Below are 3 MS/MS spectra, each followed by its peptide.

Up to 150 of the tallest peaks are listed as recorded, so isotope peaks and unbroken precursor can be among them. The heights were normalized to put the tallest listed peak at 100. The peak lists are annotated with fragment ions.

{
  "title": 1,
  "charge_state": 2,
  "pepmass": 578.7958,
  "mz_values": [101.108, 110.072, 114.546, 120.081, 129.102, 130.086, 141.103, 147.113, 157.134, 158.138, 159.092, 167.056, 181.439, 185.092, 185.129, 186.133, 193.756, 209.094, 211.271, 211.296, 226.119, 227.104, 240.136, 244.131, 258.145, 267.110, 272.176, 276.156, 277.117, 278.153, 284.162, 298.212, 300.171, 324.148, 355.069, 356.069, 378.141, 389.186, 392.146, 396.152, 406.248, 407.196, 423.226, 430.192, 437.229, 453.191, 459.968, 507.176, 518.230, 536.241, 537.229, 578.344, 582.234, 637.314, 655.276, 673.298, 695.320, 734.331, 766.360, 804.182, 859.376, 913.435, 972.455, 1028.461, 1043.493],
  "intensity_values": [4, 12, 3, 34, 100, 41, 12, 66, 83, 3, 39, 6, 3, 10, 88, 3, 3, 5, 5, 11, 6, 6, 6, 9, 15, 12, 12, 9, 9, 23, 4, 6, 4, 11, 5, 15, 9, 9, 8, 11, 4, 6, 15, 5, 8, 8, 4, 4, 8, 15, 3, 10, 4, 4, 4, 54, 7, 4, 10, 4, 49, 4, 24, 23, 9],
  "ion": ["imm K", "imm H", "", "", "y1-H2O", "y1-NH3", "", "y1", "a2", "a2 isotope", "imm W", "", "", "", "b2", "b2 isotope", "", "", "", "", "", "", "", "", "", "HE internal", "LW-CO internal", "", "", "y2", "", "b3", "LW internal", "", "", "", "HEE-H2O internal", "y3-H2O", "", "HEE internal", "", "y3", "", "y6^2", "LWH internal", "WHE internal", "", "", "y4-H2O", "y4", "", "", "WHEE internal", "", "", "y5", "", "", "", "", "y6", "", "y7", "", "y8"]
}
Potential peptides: {"LALWHEEMK": "confident"}

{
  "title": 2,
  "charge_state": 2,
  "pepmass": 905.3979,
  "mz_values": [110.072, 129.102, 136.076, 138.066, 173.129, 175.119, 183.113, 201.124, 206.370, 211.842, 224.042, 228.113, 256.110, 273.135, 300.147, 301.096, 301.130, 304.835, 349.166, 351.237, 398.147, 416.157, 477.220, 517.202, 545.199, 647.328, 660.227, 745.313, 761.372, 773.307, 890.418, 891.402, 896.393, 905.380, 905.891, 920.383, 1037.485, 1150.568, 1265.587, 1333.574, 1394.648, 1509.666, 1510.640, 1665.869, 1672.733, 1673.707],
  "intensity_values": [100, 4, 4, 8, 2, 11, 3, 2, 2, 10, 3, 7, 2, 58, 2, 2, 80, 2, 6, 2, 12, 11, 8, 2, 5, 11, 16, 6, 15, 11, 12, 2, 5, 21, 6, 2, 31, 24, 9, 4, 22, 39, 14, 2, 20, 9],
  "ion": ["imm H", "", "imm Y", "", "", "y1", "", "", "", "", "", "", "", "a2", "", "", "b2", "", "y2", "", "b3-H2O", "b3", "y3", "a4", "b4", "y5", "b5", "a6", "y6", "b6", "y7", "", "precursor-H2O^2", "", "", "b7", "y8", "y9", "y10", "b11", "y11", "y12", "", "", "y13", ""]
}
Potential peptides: {"HYDEDIFENGIQC[+71.0371]R": "fairly confident"}

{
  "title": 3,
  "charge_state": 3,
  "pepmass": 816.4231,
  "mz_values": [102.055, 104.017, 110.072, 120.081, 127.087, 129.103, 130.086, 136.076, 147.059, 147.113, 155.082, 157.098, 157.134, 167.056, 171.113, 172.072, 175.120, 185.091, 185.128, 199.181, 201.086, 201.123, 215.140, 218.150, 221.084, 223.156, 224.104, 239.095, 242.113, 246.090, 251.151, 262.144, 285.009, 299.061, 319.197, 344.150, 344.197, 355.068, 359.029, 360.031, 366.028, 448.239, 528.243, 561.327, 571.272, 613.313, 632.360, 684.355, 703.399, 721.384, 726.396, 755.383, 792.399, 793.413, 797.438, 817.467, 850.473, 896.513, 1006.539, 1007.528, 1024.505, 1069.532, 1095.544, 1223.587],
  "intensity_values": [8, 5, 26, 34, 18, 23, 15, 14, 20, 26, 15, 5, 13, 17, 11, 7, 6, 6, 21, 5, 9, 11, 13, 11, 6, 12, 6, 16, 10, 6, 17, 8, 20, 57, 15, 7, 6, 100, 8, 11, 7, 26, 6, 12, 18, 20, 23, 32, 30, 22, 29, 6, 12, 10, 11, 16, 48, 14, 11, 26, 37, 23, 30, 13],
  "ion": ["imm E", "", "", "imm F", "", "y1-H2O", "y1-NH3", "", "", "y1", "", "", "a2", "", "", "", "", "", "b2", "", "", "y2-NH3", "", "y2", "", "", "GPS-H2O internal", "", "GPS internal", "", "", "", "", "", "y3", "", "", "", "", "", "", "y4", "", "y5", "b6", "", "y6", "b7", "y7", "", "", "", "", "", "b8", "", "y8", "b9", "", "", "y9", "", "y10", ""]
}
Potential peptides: {"LAAEEGILVGPSSGAAC[+71.0371]FAAIETAK": "fairly confident"}

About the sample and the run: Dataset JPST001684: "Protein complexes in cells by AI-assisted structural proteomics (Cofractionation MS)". Sample source (organism): Bacillus subtilis subsp. subtilis str. 168. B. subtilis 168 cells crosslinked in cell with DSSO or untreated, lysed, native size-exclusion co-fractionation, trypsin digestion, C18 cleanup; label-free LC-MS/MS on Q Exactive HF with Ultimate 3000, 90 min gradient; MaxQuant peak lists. The protease used was trypsin.